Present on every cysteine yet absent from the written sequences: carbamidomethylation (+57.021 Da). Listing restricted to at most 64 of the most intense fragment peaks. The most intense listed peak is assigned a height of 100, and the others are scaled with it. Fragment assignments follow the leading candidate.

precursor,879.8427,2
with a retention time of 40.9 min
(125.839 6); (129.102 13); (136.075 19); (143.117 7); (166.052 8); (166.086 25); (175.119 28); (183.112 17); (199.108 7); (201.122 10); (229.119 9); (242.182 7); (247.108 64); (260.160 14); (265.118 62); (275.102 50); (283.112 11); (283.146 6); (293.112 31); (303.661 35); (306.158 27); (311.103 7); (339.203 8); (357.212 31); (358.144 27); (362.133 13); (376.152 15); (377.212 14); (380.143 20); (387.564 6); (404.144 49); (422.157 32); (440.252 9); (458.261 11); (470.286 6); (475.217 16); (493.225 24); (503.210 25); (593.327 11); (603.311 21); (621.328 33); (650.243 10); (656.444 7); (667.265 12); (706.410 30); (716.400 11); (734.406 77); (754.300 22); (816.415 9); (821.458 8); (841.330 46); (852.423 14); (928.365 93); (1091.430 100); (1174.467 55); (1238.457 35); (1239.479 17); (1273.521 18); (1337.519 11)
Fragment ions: nothing assigned
Possible identities: unidentified
Measured neutral mass: 1757.671 Da

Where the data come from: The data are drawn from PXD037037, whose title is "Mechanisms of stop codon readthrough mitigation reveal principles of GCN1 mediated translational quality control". Species listed for the study: Caenorhabditis elegans and Homo sapiens. The protease used was trypsin. These are HCD spectra acquired on Q Exactive HF.